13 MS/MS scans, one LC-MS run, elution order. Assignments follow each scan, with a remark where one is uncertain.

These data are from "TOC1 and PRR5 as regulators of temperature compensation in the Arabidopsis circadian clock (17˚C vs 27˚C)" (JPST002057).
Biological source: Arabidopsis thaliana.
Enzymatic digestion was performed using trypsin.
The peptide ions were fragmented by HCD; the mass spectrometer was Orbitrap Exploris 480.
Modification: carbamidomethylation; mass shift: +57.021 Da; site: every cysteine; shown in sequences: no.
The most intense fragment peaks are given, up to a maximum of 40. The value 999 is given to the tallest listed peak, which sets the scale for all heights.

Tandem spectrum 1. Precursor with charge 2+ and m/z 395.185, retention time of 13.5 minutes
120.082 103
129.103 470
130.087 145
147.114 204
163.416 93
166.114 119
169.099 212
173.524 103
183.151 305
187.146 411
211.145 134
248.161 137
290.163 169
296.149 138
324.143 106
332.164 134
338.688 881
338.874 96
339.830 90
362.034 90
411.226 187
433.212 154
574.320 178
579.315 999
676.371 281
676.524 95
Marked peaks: no assignments
Possible sequences: no reliable match

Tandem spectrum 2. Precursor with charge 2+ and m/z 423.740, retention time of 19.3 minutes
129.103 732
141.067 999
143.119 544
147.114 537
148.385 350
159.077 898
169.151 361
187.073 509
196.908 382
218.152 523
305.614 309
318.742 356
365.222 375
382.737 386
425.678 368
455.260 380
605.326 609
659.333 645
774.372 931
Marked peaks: no assignments
Possible sequences: unassigned

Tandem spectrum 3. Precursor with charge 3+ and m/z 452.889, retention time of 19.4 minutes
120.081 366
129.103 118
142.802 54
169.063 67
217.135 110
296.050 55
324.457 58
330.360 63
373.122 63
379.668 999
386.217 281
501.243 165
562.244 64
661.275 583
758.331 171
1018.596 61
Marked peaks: no assignments
Possible sequences: unknown

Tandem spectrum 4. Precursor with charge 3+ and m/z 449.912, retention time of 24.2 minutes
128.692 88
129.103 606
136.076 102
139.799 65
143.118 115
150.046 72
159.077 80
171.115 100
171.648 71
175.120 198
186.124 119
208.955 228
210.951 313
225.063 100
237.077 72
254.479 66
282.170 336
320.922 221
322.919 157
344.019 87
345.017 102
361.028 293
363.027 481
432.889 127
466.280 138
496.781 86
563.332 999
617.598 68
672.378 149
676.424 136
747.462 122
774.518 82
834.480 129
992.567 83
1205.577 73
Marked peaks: no assignments
Possible sequences: no reliable match

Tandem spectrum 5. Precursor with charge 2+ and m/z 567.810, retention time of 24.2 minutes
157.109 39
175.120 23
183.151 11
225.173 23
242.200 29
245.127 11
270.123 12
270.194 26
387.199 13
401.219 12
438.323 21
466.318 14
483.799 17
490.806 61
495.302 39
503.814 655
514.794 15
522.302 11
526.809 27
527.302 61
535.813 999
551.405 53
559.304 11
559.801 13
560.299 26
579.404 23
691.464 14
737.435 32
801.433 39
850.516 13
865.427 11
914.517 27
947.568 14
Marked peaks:
157.109,y1-H2O
175.120,y1
242.200,a2
245.127,y2-NH3
270.194,b2
438.323,a4
466.318,b4
535.813,precursor-CH4SO++
551.405,a5
559.304,precursor-NH3++
559.801,precursor-NH3++ isotope
579.404,b5
801.433,y7-CH4SO
865.427,y7
914.517,y8-CH4SO
Possible sequences:
  RIPVIM[+15.9949]M[+15.9949]SR: 90%
Intensity explained: 56%; Backbone bonds with an ion: 4 of 8

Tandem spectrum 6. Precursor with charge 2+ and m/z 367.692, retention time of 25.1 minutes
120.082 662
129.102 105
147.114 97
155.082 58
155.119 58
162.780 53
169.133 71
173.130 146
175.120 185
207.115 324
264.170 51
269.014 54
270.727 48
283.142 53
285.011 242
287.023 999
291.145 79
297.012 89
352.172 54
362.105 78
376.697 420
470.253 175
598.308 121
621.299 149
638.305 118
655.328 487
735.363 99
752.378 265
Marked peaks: no assignments
Possible sequences: no peptide assigned

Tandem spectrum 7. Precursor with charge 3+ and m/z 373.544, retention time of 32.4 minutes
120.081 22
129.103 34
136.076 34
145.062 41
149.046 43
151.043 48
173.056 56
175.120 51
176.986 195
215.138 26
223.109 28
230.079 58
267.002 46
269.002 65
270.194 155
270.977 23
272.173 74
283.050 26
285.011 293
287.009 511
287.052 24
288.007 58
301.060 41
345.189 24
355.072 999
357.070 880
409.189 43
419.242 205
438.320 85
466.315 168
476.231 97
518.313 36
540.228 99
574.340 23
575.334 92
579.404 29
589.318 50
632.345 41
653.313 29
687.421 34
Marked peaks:
175.120,y1
270.194,b2
345.189,y3-CH4SO
409.189,y3
438.320,a4
466.315,b4
476.231,y4-CH4SO
540.228,y4
579.404,b5
589.318,y5-CH4SO
653.313,y5
Possible sequences:
  RIPVIMM[+15.9949]SR: 85%
Intensity explained: 17%; Backbone bonds with an ion: 5 of 8

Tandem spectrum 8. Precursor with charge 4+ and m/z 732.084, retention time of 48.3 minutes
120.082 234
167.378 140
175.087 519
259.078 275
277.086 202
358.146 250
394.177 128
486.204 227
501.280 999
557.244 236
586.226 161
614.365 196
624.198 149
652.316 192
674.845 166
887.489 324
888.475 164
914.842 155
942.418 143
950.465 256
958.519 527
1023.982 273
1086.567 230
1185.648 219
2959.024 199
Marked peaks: no assignments
Possible sequences: no peptide assigned
Some peaks fit a peptide that may have been co-isolated: EM[+15.9949]VQACLLPGATR (2+), giving b2 277.086, y5 501.280, y6 614.365, y9 958.519, y10 1086.567, y11 1185.648

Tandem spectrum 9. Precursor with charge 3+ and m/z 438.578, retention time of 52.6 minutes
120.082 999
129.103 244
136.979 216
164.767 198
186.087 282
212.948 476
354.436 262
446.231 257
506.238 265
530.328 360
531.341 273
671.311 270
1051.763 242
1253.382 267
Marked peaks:
120.082,F immonium
129.103,y1-H2O
186.087,internal-NA
506.238,b5-H2O
530.328,y5
671.311,b6
Possible sequences:
  IHDASFLNAVVK: 60%

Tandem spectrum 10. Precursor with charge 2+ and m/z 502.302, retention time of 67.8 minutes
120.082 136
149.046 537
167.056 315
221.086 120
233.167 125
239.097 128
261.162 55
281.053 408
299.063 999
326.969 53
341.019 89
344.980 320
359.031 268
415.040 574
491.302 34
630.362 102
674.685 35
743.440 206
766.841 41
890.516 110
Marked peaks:
120.082,F immonium
233.167,a2
261.162,b2
630.362,y5
743.440,y6
890.516,y7
Possible sequences:
  IFLENVIR: 75%

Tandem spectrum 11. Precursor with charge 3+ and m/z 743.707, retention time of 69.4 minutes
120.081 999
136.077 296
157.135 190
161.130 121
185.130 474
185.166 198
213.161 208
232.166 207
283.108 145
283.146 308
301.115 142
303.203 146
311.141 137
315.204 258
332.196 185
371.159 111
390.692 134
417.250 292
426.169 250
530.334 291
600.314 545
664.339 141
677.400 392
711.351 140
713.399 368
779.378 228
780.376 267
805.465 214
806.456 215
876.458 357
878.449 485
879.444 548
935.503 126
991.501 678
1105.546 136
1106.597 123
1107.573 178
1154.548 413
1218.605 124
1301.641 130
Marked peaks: no assignments
Possible sequences: unassigned
Some peaks fit a peptide that may have been co-isolated: LAFYDYIGNNPAK (2+), giving b2 185.130, y3 315.204, b3 332.196, y6 600.314, y7 713.399, y8 876.458, y10 1154.548

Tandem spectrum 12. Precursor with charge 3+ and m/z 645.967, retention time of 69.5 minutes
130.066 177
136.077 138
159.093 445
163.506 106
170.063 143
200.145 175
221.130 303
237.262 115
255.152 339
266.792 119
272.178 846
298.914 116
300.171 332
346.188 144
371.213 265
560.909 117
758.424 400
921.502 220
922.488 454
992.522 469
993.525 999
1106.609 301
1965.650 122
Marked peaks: no assignments
Possible sequences: not identified

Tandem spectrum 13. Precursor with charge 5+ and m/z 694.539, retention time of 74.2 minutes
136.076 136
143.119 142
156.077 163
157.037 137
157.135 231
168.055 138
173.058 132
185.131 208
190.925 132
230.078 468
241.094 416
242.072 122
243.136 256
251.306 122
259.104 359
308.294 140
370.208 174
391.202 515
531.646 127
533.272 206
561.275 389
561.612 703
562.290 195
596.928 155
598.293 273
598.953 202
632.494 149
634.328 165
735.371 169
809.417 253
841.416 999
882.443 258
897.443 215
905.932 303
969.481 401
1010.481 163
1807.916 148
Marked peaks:
173.058,b2
230.078,b3
391.202,y3
561.275,y15+++
561.612,y15+++ isotope
809.417,y15-CH4SO++
841.416,y15++
905.932,y16++
Possible sequences:
  DGGLGADGTATSSLAVTAIEPPLDHLAGSHHEPM[+15.9949]K: 60%